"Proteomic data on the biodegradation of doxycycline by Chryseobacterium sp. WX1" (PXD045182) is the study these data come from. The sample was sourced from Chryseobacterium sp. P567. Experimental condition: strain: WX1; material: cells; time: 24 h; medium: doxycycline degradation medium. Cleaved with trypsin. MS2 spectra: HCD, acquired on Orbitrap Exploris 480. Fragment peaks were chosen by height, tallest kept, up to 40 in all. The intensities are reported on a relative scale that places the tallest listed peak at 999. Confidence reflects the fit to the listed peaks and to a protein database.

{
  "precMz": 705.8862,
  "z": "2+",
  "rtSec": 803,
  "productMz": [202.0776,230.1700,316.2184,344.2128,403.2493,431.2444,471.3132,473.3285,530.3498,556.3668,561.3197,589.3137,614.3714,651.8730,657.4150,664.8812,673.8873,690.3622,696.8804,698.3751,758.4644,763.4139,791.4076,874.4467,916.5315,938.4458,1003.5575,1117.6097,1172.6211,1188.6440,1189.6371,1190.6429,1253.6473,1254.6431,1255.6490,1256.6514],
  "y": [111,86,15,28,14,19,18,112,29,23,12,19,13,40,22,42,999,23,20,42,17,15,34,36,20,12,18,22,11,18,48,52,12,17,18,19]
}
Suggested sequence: (+229.16)-NSGTTTM(+15.99)PK(+229.16)
Confidence: 90%
Theoretical neutral mass: 1409.7590 Da | Share of listed intensity explained: 75% | Backbone bonds with an ion: 6 of 8 | Neutral mass: 1409.758 Da
Annotation: 230.1700: tag ion; 316.2184: a1; 344.2128: b1; 403.2493: a2; 431.2444: b2; 473.3285: y2; 556.3668: y3-CH4SO; 561.3197: a4; 589.3137: b4; 657.4150: y4-CH4SO; 673.8873: precursor-CH4SO++; 690.3622: b5; 696.8804: precursor-H2O++; 758.4644: y5-CH4SO; 763.4139: a6; 791.4076: b6; 874.4467: b7-CH4SO; 916.5315: y7-CH4SO; 938.4458: b7; 1003.5575: y8-CH4SO